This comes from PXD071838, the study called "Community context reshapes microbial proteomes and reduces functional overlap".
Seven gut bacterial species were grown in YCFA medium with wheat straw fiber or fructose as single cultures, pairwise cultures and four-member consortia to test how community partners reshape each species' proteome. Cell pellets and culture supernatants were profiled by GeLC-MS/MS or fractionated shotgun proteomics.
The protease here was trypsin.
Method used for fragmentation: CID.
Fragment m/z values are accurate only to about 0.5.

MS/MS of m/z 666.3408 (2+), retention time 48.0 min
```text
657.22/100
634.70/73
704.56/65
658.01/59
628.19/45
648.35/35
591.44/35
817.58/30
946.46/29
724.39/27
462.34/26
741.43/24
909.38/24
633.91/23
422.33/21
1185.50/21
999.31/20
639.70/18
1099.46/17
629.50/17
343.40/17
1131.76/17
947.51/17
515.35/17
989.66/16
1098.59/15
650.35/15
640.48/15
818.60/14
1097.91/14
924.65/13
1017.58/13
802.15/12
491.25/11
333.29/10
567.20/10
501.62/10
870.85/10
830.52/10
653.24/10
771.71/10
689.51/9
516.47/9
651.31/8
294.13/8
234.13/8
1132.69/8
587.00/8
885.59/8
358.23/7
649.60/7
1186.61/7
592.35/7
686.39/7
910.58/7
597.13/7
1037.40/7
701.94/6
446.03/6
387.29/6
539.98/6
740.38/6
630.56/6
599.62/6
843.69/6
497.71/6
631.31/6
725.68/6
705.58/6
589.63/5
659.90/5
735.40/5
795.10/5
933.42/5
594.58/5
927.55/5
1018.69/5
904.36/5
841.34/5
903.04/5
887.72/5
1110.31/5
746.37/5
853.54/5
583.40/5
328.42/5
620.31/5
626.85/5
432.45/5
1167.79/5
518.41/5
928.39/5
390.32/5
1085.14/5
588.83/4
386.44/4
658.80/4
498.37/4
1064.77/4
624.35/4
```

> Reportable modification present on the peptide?
No modifications to list.

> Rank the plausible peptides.
AENAEILEEVSK
Assignment confidence: 0.99

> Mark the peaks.
234.13 → y2+
333.29 → y3+
358.23 → a4+
386.44 → b4+
462.34 → y4+
498.37 → b5-NH3+
515.35 → b5+
591.44 → y5+
592.35 → y5+ iso1
628.19 → b6+
657.22 → p-H2O++
686.39 → y6-H2O+
704.56 → y6+
705.58 → y6+ iso1
724.39 → b7-NH3+
741.43 → b7+
817.58 → y7+
818.60 → y7+ iso1
853.54 → b8-NH3+
946.46 → y8+
947.51 → y8+ iso1
1017.58 → y9+
1018.69 → y9+ iso1
1098.59 → b10+
1131.76 → y10+
1132.69 → y10+ iso1
1185.50 → b11+
1186.61 → b11+ iso1

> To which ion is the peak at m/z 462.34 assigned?
The peak at m/z 462.34 comes from y4+, that is, the last 4 residues (EVSK), charge 1+.

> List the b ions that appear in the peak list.
b4, b5, b6, b7, b10 and b11.

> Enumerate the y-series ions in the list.
y2, y3, y4, y5, y6, y7, y8, y9 and y10.

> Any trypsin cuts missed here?
The peptide contains none.